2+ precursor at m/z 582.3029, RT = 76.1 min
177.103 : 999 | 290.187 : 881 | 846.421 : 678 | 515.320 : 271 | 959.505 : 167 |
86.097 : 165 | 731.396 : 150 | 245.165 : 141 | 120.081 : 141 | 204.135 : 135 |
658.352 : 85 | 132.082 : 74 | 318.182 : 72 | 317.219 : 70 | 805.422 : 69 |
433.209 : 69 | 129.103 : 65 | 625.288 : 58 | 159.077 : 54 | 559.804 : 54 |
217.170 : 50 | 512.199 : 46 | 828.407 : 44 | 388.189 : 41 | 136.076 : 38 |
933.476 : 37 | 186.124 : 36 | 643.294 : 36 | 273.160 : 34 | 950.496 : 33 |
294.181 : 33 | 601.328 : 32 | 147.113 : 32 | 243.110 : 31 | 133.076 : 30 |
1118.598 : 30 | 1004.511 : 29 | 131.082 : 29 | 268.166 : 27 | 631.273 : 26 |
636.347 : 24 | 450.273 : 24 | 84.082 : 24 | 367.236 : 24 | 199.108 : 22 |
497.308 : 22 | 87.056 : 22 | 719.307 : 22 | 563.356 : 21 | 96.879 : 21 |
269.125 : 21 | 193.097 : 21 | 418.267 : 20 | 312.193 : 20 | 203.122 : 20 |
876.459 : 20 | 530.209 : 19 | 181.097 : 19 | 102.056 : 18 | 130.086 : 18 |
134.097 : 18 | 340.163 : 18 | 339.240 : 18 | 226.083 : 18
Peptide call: (cam)-FLDSEPTIGK
Match probability: 0.80
Other possibilities: anything else - 0.20
Measured neutral mass: 1162.591 Da
Assigned peaks: imm. K-NH3 at 84.082 | imm. L/I at 86.097 | imm. E at 102.056 | imm. F at 120.081 | y1-H2O at 129.103 | y1-NH3 at 130.086 | y1 at 147.113 | a1 at 177.103 | PT-H2O internal at 181.097 | y2-H2O at 186.124 | PT internal at 199.108 | y2 at 204.135 | a2 at 290.187 | PTI-H2O internal at 294.181 | PTI internal at 312.193 | y3 at 317.219 | b2 at 318.182 | y4 at 418.267 | b3 at 433.209 | y5-H2O at 497.308 | y5 at 515.320 | b5-H2O at 631.273 | y7 at 731.396 | y8-H2O at 828.407 | y8 at 846.421 | y9 at 959.505

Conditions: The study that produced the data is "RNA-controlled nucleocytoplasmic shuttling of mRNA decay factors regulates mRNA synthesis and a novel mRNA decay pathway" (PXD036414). Sample source (organism): Saccharomyces cerevisiae. Recorded for this sample: treatment: anti-FLAG pull-down (bait Xrn1-FLAG); extract: SDS-PAGE in-gel tryptic digest. The protein sample was treated with trypsin for digestion. Spectra from Q Exactive, fragmentation method HCD.